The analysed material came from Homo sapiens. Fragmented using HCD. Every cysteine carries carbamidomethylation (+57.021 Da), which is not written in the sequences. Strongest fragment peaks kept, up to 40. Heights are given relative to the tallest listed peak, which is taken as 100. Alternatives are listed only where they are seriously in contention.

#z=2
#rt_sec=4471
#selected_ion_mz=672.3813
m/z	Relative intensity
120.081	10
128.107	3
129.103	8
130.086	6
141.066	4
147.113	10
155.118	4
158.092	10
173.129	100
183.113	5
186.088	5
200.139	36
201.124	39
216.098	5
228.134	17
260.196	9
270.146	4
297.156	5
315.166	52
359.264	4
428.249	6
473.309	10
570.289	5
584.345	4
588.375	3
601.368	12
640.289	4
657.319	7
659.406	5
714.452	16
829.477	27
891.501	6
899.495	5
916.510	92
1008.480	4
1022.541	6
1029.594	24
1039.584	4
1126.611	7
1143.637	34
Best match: SINLSDIQNVLK (prob. 99%)
Theoretical neutral mass: 1342.7456 Da; Precursor mass error: +1.8 ppm; Explained intensity: 85%; Bonds covered: 10 of 11; Source protein: Zinc finger E-box-binding homeobox 1 (ZEB1, P37275); Protein positions: 406-417; Observed mass: 1342.748 Da
Annotation: 147.113 -> y1, 260.196 -> y2, 359.264 -> y3, 473.309 -> y4, 601.368 -> y5, 714.452 -> y6, 829.477 -> y7, 916.510 -> y8, 1029.594 -> y9, 1143.637 -> y10, 201.124 -> b2, 315.166 -> b3, 428.249 -> b4, 129.103 -> y1-18, 130.086 -> y1-17, 584.345 -> y5-17, 1126.611 -> y10-17, 183.113 -> b2-18, 297.156 -> b3-18, 173.129 -> a2, 200.139 -> internal IN-28, 228.134 -> internal IN